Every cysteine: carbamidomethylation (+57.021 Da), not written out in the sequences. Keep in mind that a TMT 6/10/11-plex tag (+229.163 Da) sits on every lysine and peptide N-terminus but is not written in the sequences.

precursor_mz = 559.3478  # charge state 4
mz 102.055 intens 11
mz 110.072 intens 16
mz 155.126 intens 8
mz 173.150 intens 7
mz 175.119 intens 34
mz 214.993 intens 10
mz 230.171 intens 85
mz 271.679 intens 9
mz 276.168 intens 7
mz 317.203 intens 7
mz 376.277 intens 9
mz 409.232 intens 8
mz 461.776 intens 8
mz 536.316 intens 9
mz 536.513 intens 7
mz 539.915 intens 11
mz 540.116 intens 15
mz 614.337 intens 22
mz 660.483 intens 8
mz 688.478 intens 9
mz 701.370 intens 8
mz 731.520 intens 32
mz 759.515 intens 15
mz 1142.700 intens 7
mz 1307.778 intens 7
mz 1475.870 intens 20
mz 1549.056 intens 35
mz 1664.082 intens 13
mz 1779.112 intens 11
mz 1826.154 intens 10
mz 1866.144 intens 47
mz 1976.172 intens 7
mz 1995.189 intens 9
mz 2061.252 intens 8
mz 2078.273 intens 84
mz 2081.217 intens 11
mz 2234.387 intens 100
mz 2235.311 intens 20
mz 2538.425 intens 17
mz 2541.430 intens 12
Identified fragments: {"y1": 376.28, "y8": 1475.87, "b2": 688.48, "b3": 759.52, "a2": 660.48, "a3": 731.52, "imm(E)": 102.06, "intact tag": 230.17}
Best match: TKAQLDEWKAK - fairly high
Molecular formula: C91[13C]16H176N20[15N]4O26
Theoretical neutral mass: 2233.3606 Da
Error: +0.7 ppm
Explained intensity: 24%
Cleavages seen: 3 of 10
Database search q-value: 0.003
Source protein: RNA-binding protein 25 (RBM25, P49756)
Location: 165-175
Protein's organism: Homo sapiens
Observed mass: 2233.362 Da
Residues the ladder does not order: T1-K2, Q4-A10

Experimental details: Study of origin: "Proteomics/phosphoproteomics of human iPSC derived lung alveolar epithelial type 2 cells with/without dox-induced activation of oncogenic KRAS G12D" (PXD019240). The biological material was derived from Homo sapiens. The sample: strain: iPSC line with NKX2-1 GFP and SFTPC tdTomato reporters; material: iPSC-derived alveolar epithelial type 2 cells; genotype: doxycycline-inducible KRAS G12D in AAVS1; extract: whole proteome; tmt mix: doxycycline vs vehicle. Enzyme: trypsin. Spectra from Q Exactive HF-X. The software merged each recognised isotope cluster into one peak at charge 1.